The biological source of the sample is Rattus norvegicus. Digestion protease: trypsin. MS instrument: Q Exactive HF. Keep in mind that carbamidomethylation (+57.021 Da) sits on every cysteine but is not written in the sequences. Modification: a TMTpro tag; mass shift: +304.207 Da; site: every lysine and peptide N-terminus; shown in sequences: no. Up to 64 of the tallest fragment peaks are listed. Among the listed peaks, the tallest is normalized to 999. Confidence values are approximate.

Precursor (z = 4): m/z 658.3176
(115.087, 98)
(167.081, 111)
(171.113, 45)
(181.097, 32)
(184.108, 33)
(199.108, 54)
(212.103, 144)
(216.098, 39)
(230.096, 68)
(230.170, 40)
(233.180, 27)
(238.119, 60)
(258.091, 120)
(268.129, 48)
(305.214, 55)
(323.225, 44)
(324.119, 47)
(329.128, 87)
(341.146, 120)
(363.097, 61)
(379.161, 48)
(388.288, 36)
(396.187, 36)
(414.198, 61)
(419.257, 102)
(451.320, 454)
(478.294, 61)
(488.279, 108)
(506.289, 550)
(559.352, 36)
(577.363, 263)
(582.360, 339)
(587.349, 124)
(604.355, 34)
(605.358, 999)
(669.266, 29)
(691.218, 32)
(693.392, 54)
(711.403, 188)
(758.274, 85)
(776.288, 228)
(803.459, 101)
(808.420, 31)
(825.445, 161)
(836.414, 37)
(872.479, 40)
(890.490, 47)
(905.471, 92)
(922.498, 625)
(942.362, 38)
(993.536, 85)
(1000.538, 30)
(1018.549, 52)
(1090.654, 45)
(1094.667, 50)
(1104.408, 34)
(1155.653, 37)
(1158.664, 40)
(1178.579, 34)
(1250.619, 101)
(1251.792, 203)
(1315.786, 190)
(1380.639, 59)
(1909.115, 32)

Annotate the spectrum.
451.320 (y1), 582.360 (y2), 711.403 (y3), 825.445 (y4), 922.498 (y5), 993.536 (y6), 1250.619 (y8), 419.257 (b1), 506.289 (b2), 605.358 (b3), 803.459 (b5), 890.490 (b6), 1018.549 (b7), 1178.579 (b8), 1380.639 (b10), 693.392 (y3-H2O), 808.420 (y4-NH3), 905.471 (y5-NH3), 488.279 (b2-H2O), 587.349 (b3-H2O), 872.479 (b6-H2O), 1000.538 (b7-H2O), 478.294 (a2), 577.363 (a3), 171.113 (internal PT-CO), 181.097 (internal PT-H2O), 184.108 (internal PN-CO), 199.108 (internal PT), 212.103 (internal PN), 216.098 (internal SQ), 230.096 (internal PC-CO), 258.091 (internal PC), 329.128 (internal PCA), 341.146 (internal PNE), 363.097 (internal CSD), 414.198 (internal PTSQ), 669.266 (internal PCAPNE), 305.214 (intact tag)

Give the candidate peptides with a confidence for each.
NSVPTSQCSDPCAPNEMK
P(correct): 99%

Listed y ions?
y1, y2, y3, y4, y5, y6 and y8.

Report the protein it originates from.
Metabotropic glutamate receptor 3 (Grm3, P31422), residues 502 to 519.

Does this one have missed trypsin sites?
Missed cleavages: none.

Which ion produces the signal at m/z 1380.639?
The peak at m/z 1380.639 is b10: the first 10 residues (NSVPTSQCSD), charge 1+.